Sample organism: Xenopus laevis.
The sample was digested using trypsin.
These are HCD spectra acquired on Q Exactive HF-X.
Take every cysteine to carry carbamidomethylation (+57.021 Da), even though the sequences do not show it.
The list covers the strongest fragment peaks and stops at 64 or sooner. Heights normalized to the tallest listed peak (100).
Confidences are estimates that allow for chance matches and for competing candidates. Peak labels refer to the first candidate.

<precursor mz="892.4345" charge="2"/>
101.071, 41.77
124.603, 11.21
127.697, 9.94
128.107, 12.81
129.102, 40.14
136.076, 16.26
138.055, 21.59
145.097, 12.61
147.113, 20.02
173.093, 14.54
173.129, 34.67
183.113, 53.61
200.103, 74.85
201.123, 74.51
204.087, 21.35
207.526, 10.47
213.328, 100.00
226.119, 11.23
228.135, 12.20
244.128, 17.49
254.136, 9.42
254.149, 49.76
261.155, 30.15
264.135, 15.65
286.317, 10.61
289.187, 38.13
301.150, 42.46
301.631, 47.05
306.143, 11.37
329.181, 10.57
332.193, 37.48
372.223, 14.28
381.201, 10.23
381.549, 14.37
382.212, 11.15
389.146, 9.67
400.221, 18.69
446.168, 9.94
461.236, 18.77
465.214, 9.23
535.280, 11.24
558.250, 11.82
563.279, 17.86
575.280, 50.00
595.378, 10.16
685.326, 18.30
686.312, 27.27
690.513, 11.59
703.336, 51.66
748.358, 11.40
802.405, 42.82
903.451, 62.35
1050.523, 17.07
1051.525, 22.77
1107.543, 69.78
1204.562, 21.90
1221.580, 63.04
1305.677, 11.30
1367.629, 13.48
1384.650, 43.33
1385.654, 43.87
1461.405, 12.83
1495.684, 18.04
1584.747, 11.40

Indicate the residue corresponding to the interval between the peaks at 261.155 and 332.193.
The match is alanine (A): gap 71.038, residue mass 71.037.

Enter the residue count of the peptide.
It contains 16 residues.

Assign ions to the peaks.
ion	m/z
AQ internal	200.103
b(2)	201.123
y(10)	1107.543
y(11)	1221.580
y(8)	903.451
b(2)-H2O	183.113
y(6)	703.336
y(5)	575.280
b(3)-H2O	254.149
y(12) isotope	1385.654
y(12)	1384.650
y(7)	802.405
TAQ internal	301.150
Imm-Q	101.071
y(1)-H2O	129.102
y(3)	332.193
a(2)	173.129
y(2)	261.155
y(6)-NH3	686.312
y(11)-NH3	1204.562
y(1)	147.113
y(4)	461.236
b(4)	400.221
y(6)-H2O	685.326
y(13)-NH3	1495.684
b(5)	563.279
y(2)-NH3	244.128
y(9)	1050.523
Imm-Y	136.076
TA internal	173.093
a(4)	372.223
y(12)-NH3	1367.629
TA-CO internal	145.097
VQ internal	228.135
y(5)-NH3	558.250
GFT internal	306.143
b(4)-H2O	382.212
TVQ internal	329.181

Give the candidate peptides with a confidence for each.
1) VTAQYNGFTVQNEANK: secure

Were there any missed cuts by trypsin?
Zero.

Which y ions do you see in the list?
y1, y2, y3, y4, y5, y6, y7, y8, y9, y10, y11 and y12.